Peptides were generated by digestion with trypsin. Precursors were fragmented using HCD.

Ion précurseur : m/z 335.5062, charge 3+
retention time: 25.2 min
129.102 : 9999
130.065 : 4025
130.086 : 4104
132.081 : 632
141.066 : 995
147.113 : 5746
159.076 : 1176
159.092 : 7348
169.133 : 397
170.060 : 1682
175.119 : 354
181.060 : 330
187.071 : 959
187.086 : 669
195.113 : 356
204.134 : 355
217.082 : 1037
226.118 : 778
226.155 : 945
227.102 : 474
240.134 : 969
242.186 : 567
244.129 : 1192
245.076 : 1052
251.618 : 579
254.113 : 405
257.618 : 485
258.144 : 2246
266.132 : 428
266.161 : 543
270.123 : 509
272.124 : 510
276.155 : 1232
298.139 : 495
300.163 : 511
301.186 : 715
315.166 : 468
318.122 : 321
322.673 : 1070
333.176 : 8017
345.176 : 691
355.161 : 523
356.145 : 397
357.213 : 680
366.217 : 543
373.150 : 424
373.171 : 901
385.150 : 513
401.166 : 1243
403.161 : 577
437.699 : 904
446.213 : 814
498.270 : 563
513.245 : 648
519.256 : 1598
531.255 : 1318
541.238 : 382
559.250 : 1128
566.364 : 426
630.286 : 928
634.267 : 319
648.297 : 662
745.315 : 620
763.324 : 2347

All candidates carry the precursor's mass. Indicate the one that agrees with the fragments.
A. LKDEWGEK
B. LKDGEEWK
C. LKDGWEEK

Answer: A
The b and y ion matches total 9 for A, 6 for B and 7 for C.

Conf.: 0.99
Fragment annotation:
| m/z | ion |
|---|---|
| 129.102 | y(1)-H2O |
| 130.086 | y(1)-NH3 |
| 147.113 | y(1) |
| 159.076 | int GE-CO |
| 159.092 | Imm-W |
| 187.071 | int GE |
| 217.082 | int DE-CO |
| 242.186 | b(2) |
| 244.129 | int KD |
| 245.076 | int DE |
| 251.618 | y(4)-NH3++ |
| 258.144 | y(2)-H2O |
| 276.155 | y(2) |
| 315.166 | y(3)-H2O |
| 333.176 | y(3) |
| 355.161 | int KDE-H2O |
| 357.213 | b(3) |
| 373.150 | int EWG |
| 373.171 | int KDE |
| 437.699 | y(7)-NH3++ |
| 446.213 | y(7)++ |
| 519.256 | y(4) |
| 559.250 | int KDEW |
| 630.286 | y(5)-H2O |
| 648.297 | y(5) |
| 745.315 | y(6)-H2O |
| 763.324 | y(6) |